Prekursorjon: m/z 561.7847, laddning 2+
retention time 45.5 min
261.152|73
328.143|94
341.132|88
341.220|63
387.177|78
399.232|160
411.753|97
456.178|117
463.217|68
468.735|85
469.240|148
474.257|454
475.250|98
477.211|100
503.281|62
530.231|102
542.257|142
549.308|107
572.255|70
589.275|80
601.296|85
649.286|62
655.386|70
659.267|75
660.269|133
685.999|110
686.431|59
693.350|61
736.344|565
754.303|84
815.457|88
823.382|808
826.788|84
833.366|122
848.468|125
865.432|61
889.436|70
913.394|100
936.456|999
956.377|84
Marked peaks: y4+ = 474.257, y5+ +D = 589.275, y6+ +F = 736.344, y7+ +S = 823.382, y8+ +I = 936.456, y8++ = 468.735, y5-NH3+ = 572.255, internal-ISFD = 463.217
Matches:
#1 SVISFDPTEK - almost certain, 99%
Mods: none
Calculated monoisotopic mass: 1121.5605 Da
Error: -5.0 ppm
Share of listed intensity explained: 51%

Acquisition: Proteins were cut into peptides with trypsin. Instrument = timsTOF Pro.